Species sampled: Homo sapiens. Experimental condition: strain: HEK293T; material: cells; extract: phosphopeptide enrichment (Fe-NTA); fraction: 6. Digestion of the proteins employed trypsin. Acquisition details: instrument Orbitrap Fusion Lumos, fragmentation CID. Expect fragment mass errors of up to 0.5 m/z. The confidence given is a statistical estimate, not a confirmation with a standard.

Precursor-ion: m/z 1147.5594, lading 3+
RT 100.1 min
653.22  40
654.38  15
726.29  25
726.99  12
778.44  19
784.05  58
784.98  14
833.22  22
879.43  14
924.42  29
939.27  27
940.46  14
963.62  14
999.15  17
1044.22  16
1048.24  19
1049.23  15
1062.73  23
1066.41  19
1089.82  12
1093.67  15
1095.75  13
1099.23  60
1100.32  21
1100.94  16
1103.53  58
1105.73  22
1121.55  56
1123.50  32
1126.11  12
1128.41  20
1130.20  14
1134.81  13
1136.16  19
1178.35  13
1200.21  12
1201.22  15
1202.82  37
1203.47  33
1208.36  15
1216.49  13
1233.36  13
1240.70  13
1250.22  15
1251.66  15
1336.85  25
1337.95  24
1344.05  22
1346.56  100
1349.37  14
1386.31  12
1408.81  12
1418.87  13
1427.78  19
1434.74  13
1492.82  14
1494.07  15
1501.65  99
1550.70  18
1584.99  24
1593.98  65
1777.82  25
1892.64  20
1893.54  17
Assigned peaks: 939.27 = y8; 833.22 = y14 2+; 1892.64 = y16 +LD; 1095.75 = y19 2+ +VQA; 1346.56 = y23 2+; 653.22 = b3 +[+229.1629]-IFY; 879.43 = b5 +PE; 1121.55 = b7 +IE; 1349.37 = b9 +EV; 1251.66 = b19 2+; 726.29 = y13-H3PO4 2+; 784.05 = y14-H3PO4 2+; 1103.53 = b7-H2O; 1202.82 = b19-H3PO4 2+; 654.38 = b3 iso1; 940.46 = y8 iso1; 1893.54 = y16 iso1
Proposed peptide: [+229.1629]-IFYPEIEEVQALDDTERGS[+79.9663]GGFGSTGK[+229.1629]
Confidence in the match: 0.60
Alternative assignments: [+229.1629]-IFYPEIEEVQALDDT[+79.9663]ERGSGGFGSTGK[+229.1629], 0.20; [+229.1629]-IFYPEIEEVQALDDTERGSGGFGS[+79.9663]TGK[+229.1629], 0.05; other, 0.15
Precursor neutral mass: 3439.656 Da